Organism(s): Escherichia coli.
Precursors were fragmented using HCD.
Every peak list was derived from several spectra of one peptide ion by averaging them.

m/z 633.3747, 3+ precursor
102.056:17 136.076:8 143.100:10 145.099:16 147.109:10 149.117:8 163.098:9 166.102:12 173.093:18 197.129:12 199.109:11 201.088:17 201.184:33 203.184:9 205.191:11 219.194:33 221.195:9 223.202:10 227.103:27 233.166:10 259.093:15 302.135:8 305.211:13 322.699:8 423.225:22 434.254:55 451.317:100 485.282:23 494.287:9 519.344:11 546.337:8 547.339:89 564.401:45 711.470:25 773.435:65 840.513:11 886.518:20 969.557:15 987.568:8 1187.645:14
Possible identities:
* [+304.2054]-ELPELTAEFIK[+304.2054] 0.99
Modifications: an iTRAQ 8-plex tag on the N-terminus and an iTRAQ 8-plex tag on K11 | Formula: C74[13C]14H144N18[15N]2O25 | Monoisotopic mass: 1897.1022 Da | Bond coverage: 9 of 10 | Protein match: Trigger factor (tig, P0A850) | Protein positions: 244-254 | Residues whose order the peaks leave open: P3-E4
Fragment assignments: immonium E 102.056; internal-TA-CO 145.099; internal-TA 173.093; internal-PE-CO 199.109; internal-AE 201.088; internal-PE 227.103; internal-TAE 302.135; whole tag 305.211; b(1) 434.254; y(1) 451.317; a(2) 519.344; b(2) 547.339; y(2) 564.401; y(3) 711.470; b(4) 773.435; y(4) 840.513; b(5) 886.518; b(6)-H2O 969.557; b(6) 987.568; b(8) 1187.645